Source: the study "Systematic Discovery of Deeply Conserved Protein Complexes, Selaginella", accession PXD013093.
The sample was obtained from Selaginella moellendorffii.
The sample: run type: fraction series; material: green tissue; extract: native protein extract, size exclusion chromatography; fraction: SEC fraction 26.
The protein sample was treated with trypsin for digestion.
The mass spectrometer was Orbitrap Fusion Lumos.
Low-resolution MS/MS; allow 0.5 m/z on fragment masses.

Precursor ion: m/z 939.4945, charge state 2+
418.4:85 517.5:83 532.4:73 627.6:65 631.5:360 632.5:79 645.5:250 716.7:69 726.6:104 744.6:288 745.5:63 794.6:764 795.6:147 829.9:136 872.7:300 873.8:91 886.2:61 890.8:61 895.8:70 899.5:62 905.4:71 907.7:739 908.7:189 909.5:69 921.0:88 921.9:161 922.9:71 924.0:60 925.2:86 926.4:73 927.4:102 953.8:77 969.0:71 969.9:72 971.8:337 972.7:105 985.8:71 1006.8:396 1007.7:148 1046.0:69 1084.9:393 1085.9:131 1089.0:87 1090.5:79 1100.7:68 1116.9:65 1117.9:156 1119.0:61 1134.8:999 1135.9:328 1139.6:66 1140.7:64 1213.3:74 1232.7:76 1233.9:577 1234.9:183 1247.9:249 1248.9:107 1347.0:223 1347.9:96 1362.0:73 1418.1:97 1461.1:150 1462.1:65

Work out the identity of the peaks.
{"y3": 418.4, "y4": 517.5, "y5": 631.5, "y6": 794.6, "y7": 907.7, "y8": 1006.8, "y9": 1134.8, "y10": 1233.9, "y11": 1347.0, "y12": 1418.1, "b5": 532.4, "b6": 645.5, "b7": 744.6, "b8": 872.7, "b9": 971.8, "b10": 1084.9, "b11": 1247.9, "b12": 1362.0, "b13": 1461.1, "y9-H2O": 1116.9, "b6-H2O": 627.6, "b7-H2O": 726.6, "b9-H2O": 953.8, "a7": 716.7, "y5 13C": 632.5, "b7 13C": 745.5, "y6 13C": 795.6, "b8 13C": 873.8, "y7 13C": 908.7, "b9 13C": 972.7, "y8 13C": 1007.7, "b10 13C": 1085.9, "y9 13C": 1135.9, "y10 13C": 1234.9, "b11 13C": 1248.9, "y11 13C": 1347.9, "b13 13C": 1462.1}

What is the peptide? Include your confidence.
PFSEALVQVLYNVNER
Probability: 99%
Runners-up: none

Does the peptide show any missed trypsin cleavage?
It has none.